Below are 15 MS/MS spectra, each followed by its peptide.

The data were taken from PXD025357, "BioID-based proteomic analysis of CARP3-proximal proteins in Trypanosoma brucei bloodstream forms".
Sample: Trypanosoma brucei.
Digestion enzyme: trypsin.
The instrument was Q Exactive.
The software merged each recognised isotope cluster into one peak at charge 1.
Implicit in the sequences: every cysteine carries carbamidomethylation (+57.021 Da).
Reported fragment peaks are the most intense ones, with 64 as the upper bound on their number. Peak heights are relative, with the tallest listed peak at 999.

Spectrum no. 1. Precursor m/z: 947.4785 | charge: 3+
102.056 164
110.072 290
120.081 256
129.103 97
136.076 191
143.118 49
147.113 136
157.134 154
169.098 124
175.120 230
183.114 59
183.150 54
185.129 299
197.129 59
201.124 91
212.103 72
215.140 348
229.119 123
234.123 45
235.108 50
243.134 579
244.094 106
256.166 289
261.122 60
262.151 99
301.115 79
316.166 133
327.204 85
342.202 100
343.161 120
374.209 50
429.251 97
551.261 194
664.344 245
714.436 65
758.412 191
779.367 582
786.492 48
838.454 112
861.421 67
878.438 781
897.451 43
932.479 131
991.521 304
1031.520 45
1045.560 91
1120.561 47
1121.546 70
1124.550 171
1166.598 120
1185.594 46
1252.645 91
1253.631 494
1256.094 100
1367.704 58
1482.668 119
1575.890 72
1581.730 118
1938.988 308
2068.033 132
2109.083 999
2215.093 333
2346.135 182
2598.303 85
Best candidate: IEVENFPAFIVVDDKGNDFFQQLR, 90%
Precursor mass error: -1.6 ppm; Measured neutral mass: 2839.414 Da
Fragment ions: {"y1": 175.120, "y6": 838.454, "y9": 1124.550, "y10": 1252.645, "y15++": 897.451, "y18": 2109.083, "y20++": 1185.594, "y22": 2598.303, "b2": 243.134, "b3": 342.202, "a2": 215.140, "internal-FPA": 316.166, "internal-VEN": 343.161, "internal-PAFI": 429.251, "internal-FFQQ": 551.261, "immonium E": 102.056, "immonium F": 120.081}

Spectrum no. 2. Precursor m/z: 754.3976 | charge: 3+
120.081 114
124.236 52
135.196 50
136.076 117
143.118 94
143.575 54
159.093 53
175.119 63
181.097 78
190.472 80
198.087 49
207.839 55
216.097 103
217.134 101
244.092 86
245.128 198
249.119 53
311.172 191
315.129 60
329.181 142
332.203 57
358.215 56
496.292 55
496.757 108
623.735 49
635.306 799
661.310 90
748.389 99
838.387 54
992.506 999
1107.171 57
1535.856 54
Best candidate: NTIIATGSEPTALPFLPFDEK, 90%
Precursor mass error: +3.6 ppm; Measured neutral mass: 2260.171 Da
Fragment ions: {"y5": 635.306, "y6": 748.389, "y8": 992.506, "y8++": 496.757, "b2": 216.097, "b3": 329.181, "b2-H2O": 198.087, "b3-H2O": 311.172, "internal-PF-CO": 217.134, "internal-PF": 245.128, "immonium F": 120.081}

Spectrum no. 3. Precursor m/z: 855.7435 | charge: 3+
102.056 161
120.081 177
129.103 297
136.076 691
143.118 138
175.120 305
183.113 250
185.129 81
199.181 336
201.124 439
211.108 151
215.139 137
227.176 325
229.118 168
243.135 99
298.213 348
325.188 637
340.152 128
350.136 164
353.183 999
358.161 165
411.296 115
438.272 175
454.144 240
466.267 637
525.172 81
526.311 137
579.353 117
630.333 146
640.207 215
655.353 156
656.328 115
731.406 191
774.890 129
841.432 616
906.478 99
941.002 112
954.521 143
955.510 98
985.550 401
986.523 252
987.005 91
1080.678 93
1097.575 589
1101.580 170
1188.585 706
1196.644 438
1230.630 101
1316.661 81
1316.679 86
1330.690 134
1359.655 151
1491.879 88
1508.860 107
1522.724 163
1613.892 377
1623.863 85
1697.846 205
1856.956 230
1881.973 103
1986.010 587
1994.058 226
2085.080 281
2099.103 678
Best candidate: EVELTDDQLYEEFIWETIHR, 99%
Precursor mass error: +0.6 ppm; Measured neutral mass: 2564.209 Da
Fragment ions: {"y1": 175.120, "y4": 526.311, "y5": 655.353, "y6": 841.432, "y7": 954.521, "y8": 1101.580, "y9": 1230.630, "y11": 1522.724, "b2": 229.118, "b3": 358.161, "b2-H2O": 211.108, "b3-H2O": 340.152, "a1": 102.056, "a2": 201.124, "immonium F": 120.081, "immonium Y": 136.076}

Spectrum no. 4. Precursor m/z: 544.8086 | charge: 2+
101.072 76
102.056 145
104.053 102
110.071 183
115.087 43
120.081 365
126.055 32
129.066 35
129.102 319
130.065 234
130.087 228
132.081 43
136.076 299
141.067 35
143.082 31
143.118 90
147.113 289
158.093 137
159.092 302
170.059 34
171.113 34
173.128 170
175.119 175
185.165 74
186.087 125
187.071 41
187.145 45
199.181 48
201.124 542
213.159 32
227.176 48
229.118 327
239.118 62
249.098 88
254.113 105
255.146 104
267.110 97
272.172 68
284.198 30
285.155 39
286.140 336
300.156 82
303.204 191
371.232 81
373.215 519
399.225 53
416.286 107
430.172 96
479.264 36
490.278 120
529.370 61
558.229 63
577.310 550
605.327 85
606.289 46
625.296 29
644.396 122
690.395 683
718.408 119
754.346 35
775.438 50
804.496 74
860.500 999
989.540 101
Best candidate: VEGLLSAFPR, 99%
Precursor mass error: +0.0 ppm; Measured neutral mass: 1087.603 Da
Fragment ions: {"y1": 175.119, "y2": 272.172, "y4": 490.278, "y5": 577.310, "y6": 690.395, "y8": 860.500, "y9": 989.540, "b2": 229.118, "b3": 286.140, "b4": 399.225, "y1-NH3": 158.093, "y2-NH3": 255.146, "a2": 201.124, "a4": 371.232, "internal-GL-CO": 143.118, "internal-GL": 171.113, "internal-EG": 187.071, "internal-LL-CO": 199.181, "internal-LL": 227.176, "internal-GLL": 284.198, "internal-EGL": 300.156, "immonium E": 102.056, "immonium F": 120.081}

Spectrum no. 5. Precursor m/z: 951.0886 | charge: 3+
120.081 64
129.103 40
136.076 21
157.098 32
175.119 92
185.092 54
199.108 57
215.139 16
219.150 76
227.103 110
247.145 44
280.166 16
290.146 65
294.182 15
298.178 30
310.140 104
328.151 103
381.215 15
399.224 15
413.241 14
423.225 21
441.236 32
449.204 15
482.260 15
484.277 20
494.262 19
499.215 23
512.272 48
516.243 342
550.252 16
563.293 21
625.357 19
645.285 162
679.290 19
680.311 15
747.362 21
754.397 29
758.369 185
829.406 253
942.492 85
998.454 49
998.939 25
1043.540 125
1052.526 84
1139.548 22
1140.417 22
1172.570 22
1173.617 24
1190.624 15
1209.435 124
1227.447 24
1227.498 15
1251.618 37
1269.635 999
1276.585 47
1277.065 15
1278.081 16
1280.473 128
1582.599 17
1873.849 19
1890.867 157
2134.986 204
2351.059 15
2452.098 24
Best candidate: FVSDTEDCDASAAGGVPETLALEPEDR, 99%
Precursor mass error: -2.2 ppm; Measured neutral mass: 2850.244 Da
Fragment ions: {"y1": 175.119, "y2": 290.146, "y4": 516.243, "y5": 645.285, "y6": 758.369, "y7": 829.406, "y8": 942.492, "y9": 1043.540, "y11": 1269.635, "b2": 247.145, "b4": 449.204, "b5": 550.252, "b6": 679.290, "b10": 1140.417, "b11": 1227.447, "y4-NH3": 499.215, "y11-H2O": 1251.618, "b11-H2O": 1209.435, "b12-H2O": 1280.473, "a2": 219.150, "internal-GV-CO": 129.103, "internal-GV": 157.098, "internal-PE-CO": 199.108, "internal-TL": 215.139, "internal-PE": 227.103, "internal-PET-H2O": 310.140, "internal-PET": 328.151, "internal-PETL": 441.236, "internal-PETLA": 512.272, "internal-PETLAL": 625.357, "immonium F": 120.081}

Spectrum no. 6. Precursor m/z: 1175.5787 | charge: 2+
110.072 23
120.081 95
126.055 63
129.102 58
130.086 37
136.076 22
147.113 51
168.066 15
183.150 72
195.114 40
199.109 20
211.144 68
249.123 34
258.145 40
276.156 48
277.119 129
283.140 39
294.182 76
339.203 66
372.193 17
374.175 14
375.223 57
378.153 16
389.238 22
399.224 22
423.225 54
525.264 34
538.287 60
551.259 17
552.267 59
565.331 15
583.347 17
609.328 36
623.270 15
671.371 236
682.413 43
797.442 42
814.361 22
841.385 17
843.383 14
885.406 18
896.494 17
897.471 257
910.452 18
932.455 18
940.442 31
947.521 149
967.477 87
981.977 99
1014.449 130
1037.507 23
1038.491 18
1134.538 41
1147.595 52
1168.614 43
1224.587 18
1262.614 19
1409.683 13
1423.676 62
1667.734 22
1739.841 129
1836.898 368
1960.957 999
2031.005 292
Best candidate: FELPPVEEFDAEPLQAYVEK, 99%
Precursor mass error: +0.5 ppm; Measured neutral mass: 2349.143 Da
Fragment ions: {"y1": 147.113, "y2": 276.156, "y3": 375.223, "y4": 538.287, "y5": 609.328, "y8": 947.521, "y10": 1147.595, "y12": 1409.683, "y16++": 932.455, "y17": 1960.957, "b2": 277.119, "y1-H2O": 129.102, "y1-NH3": 130.086, "y2-H2O": 258.145, "b3-H2O": 372.193, "a2": 249.123, "internal-PPV": 294.182, "internal-PLQ": 339.203, "internal-PPVE": 423.225, "internal-PPVEE": 552.267, "immonium F": 120.081, "immonium Y": 136.076}

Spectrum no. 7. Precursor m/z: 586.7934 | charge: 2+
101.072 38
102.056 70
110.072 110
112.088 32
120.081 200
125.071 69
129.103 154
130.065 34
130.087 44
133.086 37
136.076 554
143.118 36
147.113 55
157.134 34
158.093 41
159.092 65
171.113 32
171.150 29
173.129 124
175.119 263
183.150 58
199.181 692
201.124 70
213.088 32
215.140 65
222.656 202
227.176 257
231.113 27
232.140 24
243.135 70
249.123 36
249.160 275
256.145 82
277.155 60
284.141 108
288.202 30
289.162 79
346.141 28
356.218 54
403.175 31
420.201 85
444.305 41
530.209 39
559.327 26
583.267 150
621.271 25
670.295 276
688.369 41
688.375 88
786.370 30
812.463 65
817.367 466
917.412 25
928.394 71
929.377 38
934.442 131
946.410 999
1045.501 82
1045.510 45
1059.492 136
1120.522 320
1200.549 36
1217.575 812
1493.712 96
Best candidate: IIEFSYMGGR, 99%
Precursor mass error: +2.3 ppm; Measured neutral mass: 1171.572 Da
Fragment ions: {"y1": 175.119, "y2": 232.140, "y3": 289.162, "y4": 420.201, "y5": 583.267, "y6": 670.295, "y7": 817.367, "y8": 946.410, "y9": 1059.492, "b2": 227.176, "b3": 356.218, "y1-NH3": 158.093, "y4-NH3": 403.175, "y8-H2O": 928.394, "y8-NH3": 929.377, "a2": 199.181, "internal-IE-CO": 215.140, "internal-IE": 243.135, "immonium E": 102.056, "immonium R-NH3": 112.088, "immonium F": 120.081, "immonium Y": 136.076}

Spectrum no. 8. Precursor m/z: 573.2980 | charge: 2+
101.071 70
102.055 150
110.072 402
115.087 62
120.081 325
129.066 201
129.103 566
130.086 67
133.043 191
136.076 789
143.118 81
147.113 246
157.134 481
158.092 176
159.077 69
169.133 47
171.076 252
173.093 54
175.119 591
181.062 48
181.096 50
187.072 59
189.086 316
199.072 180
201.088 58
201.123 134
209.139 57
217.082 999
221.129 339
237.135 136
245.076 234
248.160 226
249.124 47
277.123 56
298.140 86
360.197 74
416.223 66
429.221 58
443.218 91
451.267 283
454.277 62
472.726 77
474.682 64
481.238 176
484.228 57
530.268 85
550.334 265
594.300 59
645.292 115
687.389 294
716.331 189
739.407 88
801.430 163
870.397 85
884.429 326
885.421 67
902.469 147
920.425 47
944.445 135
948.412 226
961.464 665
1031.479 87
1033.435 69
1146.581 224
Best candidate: AICNHVYIR, 99%
Precursor mass error: +0.3 ppm; Measured neutral mass: 1144.581 Da
Fragment ions: {"y1": 175.119, "y3": 451.267, "y4": 550.334, "y5": 687.389, "y6": 801.430, "y7": 961.464, "y7++": 481.238, "y1-NH3": 158.092, "y7-NH3": 944.445, "y7-NH3++": 472.726, "a2": 157.134, "immonium H": 110.072, "immonium C(cam)": 133.043, "immonium Y": 136.076}

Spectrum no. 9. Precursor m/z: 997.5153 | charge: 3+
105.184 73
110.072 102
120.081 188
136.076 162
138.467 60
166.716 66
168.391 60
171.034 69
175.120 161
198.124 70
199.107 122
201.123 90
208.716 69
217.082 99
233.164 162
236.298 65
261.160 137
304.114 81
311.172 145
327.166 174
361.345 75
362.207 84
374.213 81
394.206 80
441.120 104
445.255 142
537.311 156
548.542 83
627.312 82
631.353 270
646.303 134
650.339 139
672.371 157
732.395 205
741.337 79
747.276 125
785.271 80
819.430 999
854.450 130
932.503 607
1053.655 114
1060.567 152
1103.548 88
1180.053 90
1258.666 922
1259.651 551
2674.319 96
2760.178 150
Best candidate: IFTPNVSVEDITLSDTPTQLSTSVAQAR, 90%
Precursor mass error: -0.1 ppm; Measured neutral mass: 2989.524 Da
Fragment ions: {"y1": 175.120, "y3": 374.213, "y4": 445.255, "y6": 631.353, "y7": 732.395, "y8": 819.430, "y9": 932.503, "y10": 1060.567, "y12": 1258.666, "b2": 261.160, "b3": 362.207, "b6": 672.371, "a2": 233.164, "internal-TP": 199.107, "internal-LS": 201.123, "internal-DT": 217.082, "internal-SDT": 304.114, "internal-PNV": 311.172, "internal-PTQ": 327.166, "immonium F": 120.081}

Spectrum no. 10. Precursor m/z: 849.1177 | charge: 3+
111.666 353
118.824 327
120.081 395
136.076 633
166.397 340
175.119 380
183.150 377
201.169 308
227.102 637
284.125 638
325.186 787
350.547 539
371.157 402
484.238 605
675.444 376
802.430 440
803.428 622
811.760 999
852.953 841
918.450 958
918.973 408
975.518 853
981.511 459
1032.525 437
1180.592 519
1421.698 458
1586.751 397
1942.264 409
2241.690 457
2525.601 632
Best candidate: IPEGSIIMTPVQVAQHLLGEQER, 90%
Precursor mass error: -2.3 ppm; Measured neutral mass: 2544.331 Da
Fragment ions: {"y1": 175.119, "y8": 981.511, "y10": 1180.592, "y14++": 802.430, "y15++": 852.953, "b5": 484.238, "a2": 183.150, "internal-PEG": 284.125, "internal-PVQ": 325.186, "internal-PEGS": 371.157}

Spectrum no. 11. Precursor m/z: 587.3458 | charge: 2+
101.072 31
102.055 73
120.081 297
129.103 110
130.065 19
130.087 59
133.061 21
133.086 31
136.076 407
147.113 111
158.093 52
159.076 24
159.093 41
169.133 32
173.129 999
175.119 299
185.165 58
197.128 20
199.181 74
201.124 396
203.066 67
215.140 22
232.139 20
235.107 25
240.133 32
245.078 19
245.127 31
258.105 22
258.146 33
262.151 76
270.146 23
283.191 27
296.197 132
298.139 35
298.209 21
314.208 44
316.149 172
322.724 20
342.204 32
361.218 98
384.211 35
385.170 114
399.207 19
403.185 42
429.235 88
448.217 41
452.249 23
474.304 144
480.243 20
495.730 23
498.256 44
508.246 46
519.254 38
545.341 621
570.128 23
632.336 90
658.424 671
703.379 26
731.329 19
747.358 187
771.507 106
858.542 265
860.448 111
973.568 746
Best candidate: SLDSLLALVSR, 99%
Precursor mass error: +0.5 ppm; Measured neutral mass: 1172.677 Da
Fragment ions: {"y1": 175.119, "y2": 262.151, "y3": 361.218, "y4": 474.304, "y5": 545.341, "y6": 658.424, "y7": 771.507, "y8": 858.542, "y9": 973.568, "b2": 201.124, "b3": 316.149, "b4": 403.185, "y1-NH3": 158.093, "y2-NH3": 245.127, "b3-H2O": 298.139, "b4-H2O": 385.170, "b5-H2O": 498.256, "a2": 173.129, "internal-DS": 203.066, "internal-SLL-H2O": 296.197, "internal-SLL": 314.208, "internal-LDSL": 429.235}

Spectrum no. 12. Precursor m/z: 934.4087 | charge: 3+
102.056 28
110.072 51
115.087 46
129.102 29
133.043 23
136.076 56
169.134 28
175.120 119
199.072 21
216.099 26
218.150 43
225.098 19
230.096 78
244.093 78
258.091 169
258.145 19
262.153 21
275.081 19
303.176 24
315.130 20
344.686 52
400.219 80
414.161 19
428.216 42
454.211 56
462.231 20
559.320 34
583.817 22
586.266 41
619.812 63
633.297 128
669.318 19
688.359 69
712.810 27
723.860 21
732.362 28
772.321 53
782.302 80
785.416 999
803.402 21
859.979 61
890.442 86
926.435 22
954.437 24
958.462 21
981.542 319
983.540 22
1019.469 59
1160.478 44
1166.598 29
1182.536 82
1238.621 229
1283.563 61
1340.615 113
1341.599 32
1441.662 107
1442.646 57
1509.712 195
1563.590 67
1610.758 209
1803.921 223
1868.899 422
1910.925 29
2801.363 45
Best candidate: HSFVDGESTEACNEPCPVPPSELSR, 90%
Precursor mass error: -0.9 ppm; Measured neutral mass: 2800.204 Da
Fragment ions: {"y1": 175.120, "y2": 262.153, "y6": 688.359, "y6++": 344.686, "y7": 785.416, "y9": 981.542, "y11": 1238.621, "y11++": 619.812, "b2": 225.098, "b5": 586.266, "b7": 772.321, "b11": 1160.478, "b14": 1563.590, "b14++": 782.302, "y13-H2O++": 732.362, "internal-NE-CO": 216.099, "internal-PC-CO": 230.096, "internal-NE": 244.093, "internal-PC": 258.091, "internal-CN": 275.081, "internal-PCPV": 454.211, "immonium E": 102.056, "immonium H": 110.072, "immonium C(cam)": 133.043}

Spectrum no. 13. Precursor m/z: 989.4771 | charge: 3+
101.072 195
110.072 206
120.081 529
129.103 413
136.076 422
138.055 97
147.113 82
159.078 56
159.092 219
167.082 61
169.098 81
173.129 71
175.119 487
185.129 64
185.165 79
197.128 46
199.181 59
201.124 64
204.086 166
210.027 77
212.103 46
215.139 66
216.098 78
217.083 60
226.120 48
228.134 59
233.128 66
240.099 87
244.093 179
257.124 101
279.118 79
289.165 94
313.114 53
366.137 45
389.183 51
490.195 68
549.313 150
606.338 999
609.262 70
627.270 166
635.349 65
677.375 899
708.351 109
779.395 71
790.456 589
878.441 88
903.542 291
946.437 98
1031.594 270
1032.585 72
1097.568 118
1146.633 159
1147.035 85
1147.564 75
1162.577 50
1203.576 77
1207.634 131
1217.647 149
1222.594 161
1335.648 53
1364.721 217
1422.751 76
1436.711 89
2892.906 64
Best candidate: GGTDGGTVTENTQQQQFADGALLAGFLNR, 90%
Precursor mass error: -2.4 ppm; Measured neutral mass: 2965.409 Da
Fragment ions: {"y1": 175.119, "y2": 289.165, "y4": 549.313, "y5": 606.338, "y6": 677.375, "y7": 790.456, "y8": 903.542, "y10": 1031.594, "y11": 1146.633, "y12": 1217.647, "y13": 1364.721, "b3": 216.098, "b4-H2O": 313.114, "b8-H2O": 627.270, "internal-GT": 159.078, "internal-TV-CO": 173.129, "internal-AL": 185.129, "internal-TV": 201.124, "internal-TD": 217.083, "internal-LN": 228.134, "internal-EN": 244.093, "internal-QQ": 257.124, "immonium Q": 101.072, "immonium F": 120.081}

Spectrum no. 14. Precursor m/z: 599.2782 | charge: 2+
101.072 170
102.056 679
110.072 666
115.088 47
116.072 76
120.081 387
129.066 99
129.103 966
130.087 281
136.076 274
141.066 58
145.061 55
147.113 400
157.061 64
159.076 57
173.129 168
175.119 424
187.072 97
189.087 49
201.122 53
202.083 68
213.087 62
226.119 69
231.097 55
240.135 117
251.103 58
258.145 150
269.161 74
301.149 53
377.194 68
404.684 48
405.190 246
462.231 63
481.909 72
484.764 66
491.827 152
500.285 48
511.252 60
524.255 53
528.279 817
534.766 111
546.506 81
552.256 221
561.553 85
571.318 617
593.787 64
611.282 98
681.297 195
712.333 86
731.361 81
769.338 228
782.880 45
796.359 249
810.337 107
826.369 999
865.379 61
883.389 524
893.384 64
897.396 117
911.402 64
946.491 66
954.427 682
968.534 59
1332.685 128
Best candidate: GSVGAGGTGYSER, 99%
Precursor mass error: -0.3 ppm; Measured neutral mass: 1196.542 Da
Fragment ions: {"y1": 175.119, "y5": 611.282, "y6": 712.333, "y7": 769.338, "y8": 826.369, "y9": 897.396, "y10": 954.427, "b2": 145.061, "b4": 301.149, "y8-H2O++": 404.684, "b3-H2O": 226.119, "immonium E": 102.056, "immonium Y": 136.076}

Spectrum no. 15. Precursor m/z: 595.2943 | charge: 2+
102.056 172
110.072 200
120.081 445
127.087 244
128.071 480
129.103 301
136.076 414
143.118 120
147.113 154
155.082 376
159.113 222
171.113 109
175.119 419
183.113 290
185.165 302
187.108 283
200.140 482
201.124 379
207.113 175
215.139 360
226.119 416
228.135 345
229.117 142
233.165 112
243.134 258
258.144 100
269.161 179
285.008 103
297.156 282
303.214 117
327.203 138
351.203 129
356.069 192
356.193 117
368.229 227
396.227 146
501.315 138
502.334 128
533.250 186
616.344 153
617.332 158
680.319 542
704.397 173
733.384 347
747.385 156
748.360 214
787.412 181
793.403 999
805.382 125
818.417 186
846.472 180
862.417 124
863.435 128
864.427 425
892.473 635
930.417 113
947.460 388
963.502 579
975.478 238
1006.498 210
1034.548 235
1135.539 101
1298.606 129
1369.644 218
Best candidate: LEEAMDVLNR, 90%
Precursor mass error: -5.7 ppm; Measured neutral mass: 1188.574 Da
Fragment ions: {"y1": 175.119, "y4": 501.315, "y5": 616.344, "y6": 747.385, "y7": 818.417, "y8": 947.460, "b2": 243.134, "a2": 215.139, "immonium E": 102.056}